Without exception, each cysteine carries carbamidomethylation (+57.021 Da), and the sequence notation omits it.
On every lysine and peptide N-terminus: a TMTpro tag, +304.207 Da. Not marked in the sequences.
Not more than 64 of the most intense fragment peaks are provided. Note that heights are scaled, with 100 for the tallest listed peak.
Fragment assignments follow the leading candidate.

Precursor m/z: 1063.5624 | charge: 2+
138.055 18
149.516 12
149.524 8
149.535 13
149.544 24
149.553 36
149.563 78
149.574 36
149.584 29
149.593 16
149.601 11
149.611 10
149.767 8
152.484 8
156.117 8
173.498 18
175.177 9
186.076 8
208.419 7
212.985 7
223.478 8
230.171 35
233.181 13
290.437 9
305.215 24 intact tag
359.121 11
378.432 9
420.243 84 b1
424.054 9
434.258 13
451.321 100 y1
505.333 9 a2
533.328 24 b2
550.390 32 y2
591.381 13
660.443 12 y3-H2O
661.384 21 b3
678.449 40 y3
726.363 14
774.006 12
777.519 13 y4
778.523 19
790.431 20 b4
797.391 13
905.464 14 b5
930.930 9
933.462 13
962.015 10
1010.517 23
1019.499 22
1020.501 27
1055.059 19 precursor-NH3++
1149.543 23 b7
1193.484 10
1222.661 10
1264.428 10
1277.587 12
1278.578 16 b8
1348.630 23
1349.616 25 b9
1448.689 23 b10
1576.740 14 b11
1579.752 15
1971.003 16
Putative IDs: {"DIQEN[+0.9840]DEEAVQVK": "90%"}
Mods: deamidation on N5
Chemical formula: C78[13C]14H150N18[15N]4O34
Precursor mass error: +3.1 ppm
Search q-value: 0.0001
Organism: Mus musculus
Neutral mass: 2125.110 Da
Order taken from the database: D6-E7

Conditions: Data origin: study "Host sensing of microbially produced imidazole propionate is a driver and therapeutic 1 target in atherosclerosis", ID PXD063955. Organism of origin: Mus musculus. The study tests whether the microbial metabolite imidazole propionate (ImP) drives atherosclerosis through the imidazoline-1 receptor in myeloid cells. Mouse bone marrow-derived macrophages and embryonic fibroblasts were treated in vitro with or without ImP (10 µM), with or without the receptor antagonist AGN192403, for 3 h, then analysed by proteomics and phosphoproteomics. Protease: trypsin. Peptides were fragmented with HCD and the spectra were recorded on Orbitrap Fusion.